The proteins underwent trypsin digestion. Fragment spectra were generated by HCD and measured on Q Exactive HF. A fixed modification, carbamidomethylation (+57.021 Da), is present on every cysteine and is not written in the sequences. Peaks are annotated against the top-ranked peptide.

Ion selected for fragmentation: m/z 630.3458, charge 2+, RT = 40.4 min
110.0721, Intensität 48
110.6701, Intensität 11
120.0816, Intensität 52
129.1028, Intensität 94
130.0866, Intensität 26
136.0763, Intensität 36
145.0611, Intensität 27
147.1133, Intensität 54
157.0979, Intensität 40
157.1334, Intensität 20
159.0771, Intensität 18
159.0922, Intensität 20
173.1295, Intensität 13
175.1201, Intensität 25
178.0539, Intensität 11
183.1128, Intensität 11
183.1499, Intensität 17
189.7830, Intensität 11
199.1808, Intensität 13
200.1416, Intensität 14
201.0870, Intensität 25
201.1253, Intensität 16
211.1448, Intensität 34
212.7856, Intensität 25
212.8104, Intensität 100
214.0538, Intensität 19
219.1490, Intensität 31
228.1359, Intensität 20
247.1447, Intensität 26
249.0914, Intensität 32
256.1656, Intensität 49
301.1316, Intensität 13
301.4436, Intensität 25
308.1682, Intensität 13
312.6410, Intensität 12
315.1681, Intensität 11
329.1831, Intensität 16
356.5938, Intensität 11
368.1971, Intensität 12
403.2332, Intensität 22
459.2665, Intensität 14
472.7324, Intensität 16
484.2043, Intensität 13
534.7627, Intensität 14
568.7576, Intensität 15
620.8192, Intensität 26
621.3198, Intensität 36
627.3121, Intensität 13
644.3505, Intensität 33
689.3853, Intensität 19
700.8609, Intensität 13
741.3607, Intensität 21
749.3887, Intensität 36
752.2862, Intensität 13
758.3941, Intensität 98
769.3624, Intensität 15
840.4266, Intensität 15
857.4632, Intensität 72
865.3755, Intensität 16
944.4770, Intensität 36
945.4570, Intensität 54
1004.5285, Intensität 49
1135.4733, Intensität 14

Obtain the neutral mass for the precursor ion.
1258.677 Da; that is (m/z − 1.00728) times 2.

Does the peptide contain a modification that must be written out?
The answer is no.

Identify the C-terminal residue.
That is arginine (R).

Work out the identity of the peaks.
175.1201 [y1+ +R]; 459.2665 [y4+ +NLG]; 644.3505 [y6+ +GQ]; 758.3941 [y7+ +N]; 857.4632 [y8+ +V]; 1004.5285 [y9+ +F]; 157.0979 [b2+ +GV]; 256.1656 [b3+ +V]; 403.2332 [b4+ +F]; 741.3607 [y7-NH3+]; 840.4266 [y8-NH3+]; 129.1028 [a2+]; 120.0816 [immonium F]

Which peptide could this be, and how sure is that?
  GVVFVNGQNLGR, probable
  GVVFVNGQNIGR, unlikely

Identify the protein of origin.
Beta-galactosidase (si:dkey-224e22.2, A0A8M3AS61), residues 576 to 587; the same sequence is also encoded elsewhere (other genes: 1).

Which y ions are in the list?
y1, y4, y6, y7, y8 and y9.